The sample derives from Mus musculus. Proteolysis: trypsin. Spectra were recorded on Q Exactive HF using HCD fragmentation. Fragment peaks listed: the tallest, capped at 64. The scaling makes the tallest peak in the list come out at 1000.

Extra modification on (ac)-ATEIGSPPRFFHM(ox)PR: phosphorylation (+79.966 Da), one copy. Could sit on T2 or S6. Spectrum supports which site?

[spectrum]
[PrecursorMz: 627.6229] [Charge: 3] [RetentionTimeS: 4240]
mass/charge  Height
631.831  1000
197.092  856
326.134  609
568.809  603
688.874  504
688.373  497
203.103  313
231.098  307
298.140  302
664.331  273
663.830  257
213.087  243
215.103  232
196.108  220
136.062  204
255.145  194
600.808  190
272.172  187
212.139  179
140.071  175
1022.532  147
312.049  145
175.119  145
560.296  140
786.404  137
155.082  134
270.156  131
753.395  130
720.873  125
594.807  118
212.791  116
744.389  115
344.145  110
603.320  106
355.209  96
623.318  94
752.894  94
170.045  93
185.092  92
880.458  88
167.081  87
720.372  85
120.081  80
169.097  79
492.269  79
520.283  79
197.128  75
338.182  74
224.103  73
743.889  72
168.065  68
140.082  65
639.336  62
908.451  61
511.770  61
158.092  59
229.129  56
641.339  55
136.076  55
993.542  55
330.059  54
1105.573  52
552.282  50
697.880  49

Agreement with b2 at 215.103 and b3 at 344.145 is found for S6 but not for T2. S6 is the modified position, so the peptide reads (ac)-ATEIGS(ph)PPRFFHM(ox)PR.

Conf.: high, 99%
Peak annotations: 120.081 (immonium F), 158.092 (y1-NH3), 175.119 (y1), 197.092 (b2-H2O), 215.103 (b2), 255.145 (y2-NH3), 272.172 (y2), 326.134 (b3-H2O), 344.145 (b3), 355.209 (y3-CH4SO), 492.269 (y4-CH4SO), 520.283 (y8-CH4SO²⁺), 552.282 (y8²⁺), 568.809 (y9-CH4SO²⁺), 600.808 (y9²⁺), 639.336 (y5-CH4SO), 663.830 (y11-H3PO4²⁺), 664.331 (y11-H3PO4²⁺ isotope), 720.372 (y12-H3PO4²⁺), 720.873 (y12-H3PO4²⁺ isotope), 786.404 (y6-CH4SO)